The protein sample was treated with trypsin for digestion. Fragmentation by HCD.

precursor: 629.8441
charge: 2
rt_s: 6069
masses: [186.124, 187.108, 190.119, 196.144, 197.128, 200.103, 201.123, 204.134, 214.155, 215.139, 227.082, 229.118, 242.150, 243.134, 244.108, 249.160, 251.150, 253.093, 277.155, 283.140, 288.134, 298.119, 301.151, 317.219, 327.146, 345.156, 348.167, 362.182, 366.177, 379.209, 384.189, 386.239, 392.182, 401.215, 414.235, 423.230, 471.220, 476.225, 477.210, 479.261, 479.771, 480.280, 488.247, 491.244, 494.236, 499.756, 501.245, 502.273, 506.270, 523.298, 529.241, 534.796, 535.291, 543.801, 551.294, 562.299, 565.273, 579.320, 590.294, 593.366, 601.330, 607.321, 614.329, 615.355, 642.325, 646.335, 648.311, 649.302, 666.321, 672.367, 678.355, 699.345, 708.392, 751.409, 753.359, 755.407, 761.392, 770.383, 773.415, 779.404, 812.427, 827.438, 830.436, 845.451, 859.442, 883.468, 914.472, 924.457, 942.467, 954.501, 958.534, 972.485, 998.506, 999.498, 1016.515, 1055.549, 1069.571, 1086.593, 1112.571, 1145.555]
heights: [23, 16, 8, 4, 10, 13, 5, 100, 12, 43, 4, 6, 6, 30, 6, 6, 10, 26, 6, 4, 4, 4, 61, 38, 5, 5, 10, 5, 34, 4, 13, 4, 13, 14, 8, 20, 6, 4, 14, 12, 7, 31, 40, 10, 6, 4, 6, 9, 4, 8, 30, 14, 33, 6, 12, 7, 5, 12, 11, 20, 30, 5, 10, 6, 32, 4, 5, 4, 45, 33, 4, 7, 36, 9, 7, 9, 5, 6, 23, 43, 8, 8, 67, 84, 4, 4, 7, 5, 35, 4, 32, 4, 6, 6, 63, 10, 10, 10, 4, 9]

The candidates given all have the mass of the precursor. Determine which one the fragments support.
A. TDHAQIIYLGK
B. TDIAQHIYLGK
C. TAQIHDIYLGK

Answer C: TAQIHDIYLGK.

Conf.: 0.99
Marked peaks: [(186.12, "y2-H2O"), (187.11, "y2-NH3"), (200.10, "int. AQ"), (201.12, "int. DI-CO"), (204.13, "y2"), (214.16, "int. QI-CO"), (229.12, "int. DI"), (242.15, "int. QI"), (249.16, "int. IY-CO"), (251.15, "int. IH"), (253.09, "int. HD"), (277.16, "int. IY"), (283.14, "b3-H2O"), (301.15, "b3"), (317.22, "y3"), (366.18, "int. IHD"), (379.21, "int. QIH"), (386.24, "a4"), (392.18, "int. DIY"), (414.24, "b4"), (423.23, "y7^2"), (479.26, "int. IHDI"), (479.77, "y8^2"), (480.28, "y4"), (494.24, "int. QIHD"), (523.30, "a5"), (529.24, "int. HDIY"), (534.80, "y9-H2O^2"), (535.29, "y9-NH3^2"), (543.80, "y9^2"), (551.29, "b5"), (579.32, "y10^2"), (593.37, "y5"), (648.31, "b6-H2O"), (666.32, "b6"), (708.39, "y6"), (751.41, "a7"), (761.39, "b7-H2O"), (779.40, "b7"), (827.44, "y7-H2O"), (845.45, "y7"), (914.47, "a8"), (924.46, "b8-H2O"), (942.47, "b8"), (958.53, "y8"), (1055.55, "b9"), (1069.57, "y9-NH3"), (1086.59, "y9"), (1112.57, "b10")]